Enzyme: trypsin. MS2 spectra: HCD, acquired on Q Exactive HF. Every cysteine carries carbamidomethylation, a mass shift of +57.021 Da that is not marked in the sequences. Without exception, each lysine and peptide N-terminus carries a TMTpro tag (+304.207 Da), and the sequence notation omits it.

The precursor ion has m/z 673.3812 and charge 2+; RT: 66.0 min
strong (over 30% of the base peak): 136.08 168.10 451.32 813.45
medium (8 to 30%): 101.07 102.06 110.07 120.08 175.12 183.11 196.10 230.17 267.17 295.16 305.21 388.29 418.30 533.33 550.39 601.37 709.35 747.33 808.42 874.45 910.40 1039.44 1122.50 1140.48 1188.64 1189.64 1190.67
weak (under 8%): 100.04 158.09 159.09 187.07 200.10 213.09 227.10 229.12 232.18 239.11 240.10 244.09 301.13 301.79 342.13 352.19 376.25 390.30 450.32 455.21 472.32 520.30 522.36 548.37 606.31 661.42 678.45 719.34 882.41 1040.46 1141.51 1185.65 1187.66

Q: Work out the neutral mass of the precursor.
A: 1344.748 Da = 2 × (m/z − 1.00728).

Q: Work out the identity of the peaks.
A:
175.12	y1
472.32	y4
601.37	y5
813.45	y7
418.30	b1
533.33	b2
874.45	b5
158.09	y1-NH3
390.30	a1
342.13	internal PDE
455.21	internal PDEI
102.06	Imm-E
305.21	tag ion

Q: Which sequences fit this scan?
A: {"IDPDEIIAR": 0.90}

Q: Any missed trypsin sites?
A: None were missed.

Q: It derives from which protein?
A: Protein IWS1 homolog 1 (IWS1, F4ICK8), residues 450 to 458 (not unique: other genes encoding it, 1).